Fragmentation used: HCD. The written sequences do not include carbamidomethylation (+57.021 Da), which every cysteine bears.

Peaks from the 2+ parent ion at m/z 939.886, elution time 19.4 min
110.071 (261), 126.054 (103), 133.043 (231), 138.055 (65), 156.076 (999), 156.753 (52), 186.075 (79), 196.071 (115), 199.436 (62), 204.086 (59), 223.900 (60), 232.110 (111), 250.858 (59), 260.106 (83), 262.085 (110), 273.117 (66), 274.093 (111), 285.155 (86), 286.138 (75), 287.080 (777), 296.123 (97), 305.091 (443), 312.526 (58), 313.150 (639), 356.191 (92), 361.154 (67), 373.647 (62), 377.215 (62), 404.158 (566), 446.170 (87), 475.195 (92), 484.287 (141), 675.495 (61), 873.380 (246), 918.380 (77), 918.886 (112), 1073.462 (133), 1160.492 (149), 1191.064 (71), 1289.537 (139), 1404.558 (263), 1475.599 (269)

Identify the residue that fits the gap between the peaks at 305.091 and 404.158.
Observed difference: 99.067. Matching residue: valine (V). Residue mass: 99.068.

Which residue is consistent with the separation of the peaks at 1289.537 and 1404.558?
The residue matching the gap of 115.021 is aspartate (D), residue mass 115.027.

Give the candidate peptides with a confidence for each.
[Carbamyl]-TCVADESAENCDKSLH
Certainty: secure, 99%
Alternatives: none

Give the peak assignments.
110.071 [immonium H], 133.043 [immonium C(cam)], 156.076 [y1], 232.110 [int. CV-28], 260.106 [int. CV], 286.138 [int. VAD], 287.080 [b2-18], 305.091 [b2], 356.191 [y3], 404.158 [b3], 446.170 [int. CVAD], 475.195 [b4], 484.287 [y4], 873.380 [y7], 1073.462 [y9], 1160.492 [y10], 1289.537 [y11], 1404.558 [y12], 1475.599 [y13]

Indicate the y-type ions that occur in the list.
y1, y3, y4, y7, y9, y10, y11, y12 and y13.

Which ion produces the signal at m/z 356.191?
m/z 356.191 is y3: the last 3 residues (SLH), charge 1+.

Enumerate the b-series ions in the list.
b2, b3 and b4.

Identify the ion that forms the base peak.
Peak at m/z 156.076, assigned y1: the last residue (H), charge 1+.